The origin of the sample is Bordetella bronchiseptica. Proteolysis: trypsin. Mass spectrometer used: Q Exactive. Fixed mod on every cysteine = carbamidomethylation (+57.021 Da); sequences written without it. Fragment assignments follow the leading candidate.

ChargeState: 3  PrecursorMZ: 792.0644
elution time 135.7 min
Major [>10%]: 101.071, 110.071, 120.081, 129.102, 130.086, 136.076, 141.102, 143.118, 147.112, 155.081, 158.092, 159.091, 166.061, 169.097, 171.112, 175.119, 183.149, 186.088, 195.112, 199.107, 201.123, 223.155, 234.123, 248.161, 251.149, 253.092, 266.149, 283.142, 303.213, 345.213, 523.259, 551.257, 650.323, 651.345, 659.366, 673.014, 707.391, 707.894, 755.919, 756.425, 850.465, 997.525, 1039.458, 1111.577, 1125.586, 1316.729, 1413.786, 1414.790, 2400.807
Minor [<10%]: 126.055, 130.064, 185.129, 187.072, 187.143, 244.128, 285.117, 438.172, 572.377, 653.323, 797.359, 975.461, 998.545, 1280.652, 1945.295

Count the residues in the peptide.
Residues: 21.

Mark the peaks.
147.112 [y1]; 248.161 [y2]; 345.213 [y3]; 572.377 [y5]; 850.465 [y7]; 997.525 [y8]; 1125.586 [y9]; 251.149 [b2]; 551.257 [b5]; 650.323 [b6]; 797.359 [b7]; 1039.458 [b10]; 129.102 [y1-H2O]; 130.086 [y1-NH3]; 659.366 [y11-H2O++]; 975.461 [b10-CH4SO]; 223.155 [a2]; 523.259 [a5]; 438.172 [int. HDNA]; 101.071 [imm Q]; 110.071 [imm H]; 120.081 [imm F]; 136.076 [imm Y]

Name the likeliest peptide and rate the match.
LHDNAVM(ox)GQGPLQFYDKVPTK (99%)

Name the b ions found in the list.
b2, b5, b6, b7 and b10.

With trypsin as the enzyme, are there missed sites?
1 found, after K17.

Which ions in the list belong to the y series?
y1, y2, y3, y5, y7, y8 and y9.